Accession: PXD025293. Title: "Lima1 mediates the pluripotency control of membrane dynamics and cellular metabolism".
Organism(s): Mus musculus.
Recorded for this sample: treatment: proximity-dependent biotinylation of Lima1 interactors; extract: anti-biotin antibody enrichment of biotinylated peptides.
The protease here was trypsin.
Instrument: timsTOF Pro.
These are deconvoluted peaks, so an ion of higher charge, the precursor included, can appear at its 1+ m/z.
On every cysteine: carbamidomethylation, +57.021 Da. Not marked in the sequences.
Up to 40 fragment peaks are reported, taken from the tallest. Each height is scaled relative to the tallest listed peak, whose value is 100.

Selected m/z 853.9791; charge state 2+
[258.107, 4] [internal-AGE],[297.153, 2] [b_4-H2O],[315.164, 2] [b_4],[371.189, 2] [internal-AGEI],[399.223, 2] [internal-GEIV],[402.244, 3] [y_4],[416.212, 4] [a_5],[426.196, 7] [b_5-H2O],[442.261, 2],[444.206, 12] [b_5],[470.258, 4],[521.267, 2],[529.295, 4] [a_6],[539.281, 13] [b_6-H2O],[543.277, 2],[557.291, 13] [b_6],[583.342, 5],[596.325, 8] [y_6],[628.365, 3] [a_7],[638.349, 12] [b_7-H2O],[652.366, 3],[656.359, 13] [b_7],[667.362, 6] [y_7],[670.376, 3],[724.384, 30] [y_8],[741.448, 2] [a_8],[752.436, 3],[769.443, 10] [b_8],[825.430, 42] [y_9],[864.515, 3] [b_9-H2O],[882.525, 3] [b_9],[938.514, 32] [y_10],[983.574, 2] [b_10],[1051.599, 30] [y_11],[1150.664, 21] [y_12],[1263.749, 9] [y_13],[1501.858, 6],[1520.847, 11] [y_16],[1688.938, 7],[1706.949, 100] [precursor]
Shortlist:
1. SVAGEIVLITGAGHGIGR: 0.99
PTMs: none
Chemical formula: C74H127N23O23
Monoisotopic mass: 1705.9475 Da
Intensity explained: 92%
Cleavages seen: 11 of 17
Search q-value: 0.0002
Organism: Mus musculus
Observed mass: 1705.944 Da